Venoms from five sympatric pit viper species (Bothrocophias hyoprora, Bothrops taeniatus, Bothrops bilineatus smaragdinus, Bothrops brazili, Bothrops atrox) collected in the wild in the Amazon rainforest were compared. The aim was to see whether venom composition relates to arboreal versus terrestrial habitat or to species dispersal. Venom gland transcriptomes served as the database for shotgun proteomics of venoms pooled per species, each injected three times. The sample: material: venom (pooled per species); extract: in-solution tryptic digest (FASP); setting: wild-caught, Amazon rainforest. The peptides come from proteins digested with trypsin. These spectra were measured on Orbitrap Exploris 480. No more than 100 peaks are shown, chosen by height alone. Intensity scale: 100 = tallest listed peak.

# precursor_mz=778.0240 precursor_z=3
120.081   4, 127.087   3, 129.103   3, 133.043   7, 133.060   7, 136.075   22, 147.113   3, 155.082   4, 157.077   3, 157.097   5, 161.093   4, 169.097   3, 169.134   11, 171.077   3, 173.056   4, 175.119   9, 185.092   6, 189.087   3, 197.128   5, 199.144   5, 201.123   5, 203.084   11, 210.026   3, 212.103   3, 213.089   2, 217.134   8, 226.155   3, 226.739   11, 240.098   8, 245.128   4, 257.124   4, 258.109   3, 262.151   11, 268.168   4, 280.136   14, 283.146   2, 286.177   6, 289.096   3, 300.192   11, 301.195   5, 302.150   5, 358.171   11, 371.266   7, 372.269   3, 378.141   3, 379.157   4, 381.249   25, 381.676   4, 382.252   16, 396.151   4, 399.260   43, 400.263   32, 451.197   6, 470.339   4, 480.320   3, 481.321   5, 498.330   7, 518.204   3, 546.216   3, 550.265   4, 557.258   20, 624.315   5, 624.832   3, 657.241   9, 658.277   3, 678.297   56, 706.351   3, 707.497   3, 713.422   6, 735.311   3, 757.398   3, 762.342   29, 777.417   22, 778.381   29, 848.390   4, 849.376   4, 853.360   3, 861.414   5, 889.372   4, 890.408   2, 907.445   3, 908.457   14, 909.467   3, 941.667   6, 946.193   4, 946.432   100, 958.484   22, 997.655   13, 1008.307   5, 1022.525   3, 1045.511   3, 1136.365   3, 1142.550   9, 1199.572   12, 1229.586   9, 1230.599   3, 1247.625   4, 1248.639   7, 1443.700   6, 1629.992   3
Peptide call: EQSSPLSC(cam)PFGPVPSPDVSGC(cam)K [high]
Mass error: -0.4 ppm | Share of listed intensity explained: 24% | From protein: BATXPDE1 (A0A1L8D6B7) | Observed mass: 2331.050 Da | Order not fixed by the main ion series: E1-Q2, S3-C8, P9-F10, P12-V13, P16-D17, S19-C21
Interpreted peaks:
immonium F: 120.081
y1-H2O: 129.103
immonium C(cam): 133.043
y1: 147.113
b2-H2O: 240.098
b2: 258.109
PFG internal: 302.150
y7^2: 381.676
y4: 451.197
y5: 550.265
y7: 762.342
y8: 849.376
b8: 889.372
y9: 946.432
y11: 1142.550
y12: 1199.572
y14: 1443.700